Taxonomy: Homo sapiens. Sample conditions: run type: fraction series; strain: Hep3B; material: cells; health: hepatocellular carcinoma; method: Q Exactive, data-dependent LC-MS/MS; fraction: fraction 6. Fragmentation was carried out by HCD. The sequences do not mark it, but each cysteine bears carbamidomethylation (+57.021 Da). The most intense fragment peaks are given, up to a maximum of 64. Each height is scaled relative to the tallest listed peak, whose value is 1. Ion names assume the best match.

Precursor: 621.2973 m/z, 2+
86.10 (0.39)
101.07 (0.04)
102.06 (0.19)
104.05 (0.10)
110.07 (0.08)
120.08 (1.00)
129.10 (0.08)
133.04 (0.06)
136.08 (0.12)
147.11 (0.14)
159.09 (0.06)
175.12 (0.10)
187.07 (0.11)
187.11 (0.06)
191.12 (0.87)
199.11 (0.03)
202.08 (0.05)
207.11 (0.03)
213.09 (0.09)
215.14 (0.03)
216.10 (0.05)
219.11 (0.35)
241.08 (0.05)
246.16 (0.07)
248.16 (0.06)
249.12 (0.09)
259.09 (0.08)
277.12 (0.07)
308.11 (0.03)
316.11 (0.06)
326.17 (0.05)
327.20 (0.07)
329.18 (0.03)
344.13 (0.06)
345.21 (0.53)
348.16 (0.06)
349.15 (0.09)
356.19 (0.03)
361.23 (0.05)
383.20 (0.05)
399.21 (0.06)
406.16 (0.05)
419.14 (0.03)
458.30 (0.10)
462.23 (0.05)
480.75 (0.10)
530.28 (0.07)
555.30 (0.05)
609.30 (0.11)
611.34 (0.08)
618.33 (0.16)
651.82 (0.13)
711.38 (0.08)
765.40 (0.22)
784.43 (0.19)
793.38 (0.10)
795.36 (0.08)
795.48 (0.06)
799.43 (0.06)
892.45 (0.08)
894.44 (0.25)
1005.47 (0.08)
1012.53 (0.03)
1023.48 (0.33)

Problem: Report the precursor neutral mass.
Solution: The neutral mass is 1240.580 Da, from (m/z − 1.00728) × 2.

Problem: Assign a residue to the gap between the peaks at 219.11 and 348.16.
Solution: The difference is 129.05, which corresponds to glutamate (E), residue mass 129.04.

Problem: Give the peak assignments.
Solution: imm F at 120.08; a2+ at 191.12; y3+ at 345.21; imm L/I at 86.10; b2+ at 219.11; y8+ at 1023.48; y7+ at 894.44; y6+ at 765.40; imm E at 102.06; y5+ at 618.33; y1+ at 147.11; y4+ at 458.30; int FE-CO at 249.12; int EE at 259.09; y8-H2O+ at 1005.47; y1-H2O+ at 129.10; int FE at 277.12; y3-H2O+ at 327.20; imm C(cam) at 133.04; y2+ at 248.16; b3+ at 348.16; int EE-H2O at 241.08; int FEE at 406.16; y6++ at 383.20; int FC at 308.11; int PT at 199.11

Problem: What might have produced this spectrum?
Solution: {"AFEEFCLPTK": "almost certain"}

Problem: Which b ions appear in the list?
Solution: b2 and b3.